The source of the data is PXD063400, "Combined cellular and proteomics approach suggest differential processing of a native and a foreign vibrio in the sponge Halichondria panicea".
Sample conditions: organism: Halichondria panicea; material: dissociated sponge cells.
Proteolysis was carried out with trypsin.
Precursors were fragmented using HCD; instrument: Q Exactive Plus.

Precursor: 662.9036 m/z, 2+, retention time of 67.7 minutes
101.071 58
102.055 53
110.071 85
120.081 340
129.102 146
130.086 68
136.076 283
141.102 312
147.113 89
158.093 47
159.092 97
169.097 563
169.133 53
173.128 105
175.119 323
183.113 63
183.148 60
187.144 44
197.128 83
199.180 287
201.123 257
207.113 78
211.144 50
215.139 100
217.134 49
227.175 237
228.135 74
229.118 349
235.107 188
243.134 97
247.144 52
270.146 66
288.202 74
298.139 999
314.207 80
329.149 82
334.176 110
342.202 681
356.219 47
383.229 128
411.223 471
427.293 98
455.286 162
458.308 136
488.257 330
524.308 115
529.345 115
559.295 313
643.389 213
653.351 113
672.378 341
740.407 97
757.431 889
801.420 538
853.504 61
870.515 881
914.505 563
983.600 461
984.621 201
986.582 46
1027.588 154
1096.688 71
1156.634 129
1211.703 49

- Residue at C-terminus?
  R = arginine.

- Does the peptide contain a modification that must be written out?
  Negative.

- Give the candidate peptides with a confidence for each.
  LDILINNLGAIR (99%)

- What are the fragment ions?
  y1 +R 175.119, y2 +I 288.202, y5 +LGA 529.345, y6 +N 643.389, y7 +N 757.431, y8 +I 870.515, y9 +L 983.600, y10 +I 1096.688, y11 +D 1211.703, b2 +LD 229.118, b3 +I 342.202, b4 +L 455.286, y1-NH3 158.093, y7-NH3 740.407, a2 201.123, a3 314.207, a4 427.293